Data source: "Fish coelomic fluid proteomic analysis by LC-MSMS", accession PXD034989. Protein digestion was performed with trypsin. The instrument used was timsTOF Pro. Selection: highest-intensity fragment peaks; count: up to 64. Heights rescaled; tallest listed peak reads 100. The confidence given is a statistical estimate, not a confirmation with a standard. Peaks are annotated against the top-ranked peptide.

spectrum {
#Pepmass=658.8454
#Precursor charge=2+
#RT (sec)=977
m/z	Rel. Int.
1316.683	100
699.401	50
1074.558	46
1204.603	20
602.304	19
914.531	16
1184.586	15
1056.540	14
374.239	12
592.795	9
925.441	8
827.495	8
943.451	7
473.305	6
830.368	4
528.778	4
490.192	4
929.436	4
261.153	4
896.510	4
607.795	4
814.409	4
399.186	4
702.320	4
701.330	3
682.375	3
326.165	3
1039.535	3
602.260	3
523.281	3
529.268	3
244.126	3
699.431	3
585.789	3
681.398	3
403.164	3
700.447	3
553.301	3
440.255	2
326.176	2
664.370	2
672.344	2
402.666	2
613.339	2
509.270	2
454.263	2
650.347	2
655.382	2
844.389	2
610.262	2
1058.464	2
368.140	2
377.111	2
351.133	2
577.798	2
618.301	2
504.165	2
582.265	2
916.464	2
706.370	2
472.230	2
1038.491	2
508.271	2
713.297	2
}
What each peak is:
y2 +NK 261.153
y3 +L 374.239
y4 +V 473.305
y6 +PE 699.401
y7 +K 827.495
y8 +S 914.531
y9 +C(cam) 1074.558
y10^2 +E 602.304
b3 +IEC(cam) 403.164
b4 +S 490.192
b5 +K 618.301
b7 +PE 844.389
b8 +V 943.451
b8^2 472.230
b9 +L 1056.540
b9^2 528.778
b10^2 +N 585.789
y2-NH3 244.126
y6-H2O 681.398
y6-NH3 682.375
y8-H2O 896.510
y9-NH3^2 529.268
b8-H2O 925.441
parent 1316.683
int. EC(cam)S 377.111
int. KPEV 454.263
int. PEVLN 553.301
Possible peptides:
1) IEC(cam)SKPEVLNK, probability 99%
Modified residues: carbamidomethylation on C3 | Elemental formula: C56H97N15O19S | Precursor mass error: -3.3 ppm | Protein match: EGF-like domain-containing protein (LOC106606371, A0A1S3S0Q1)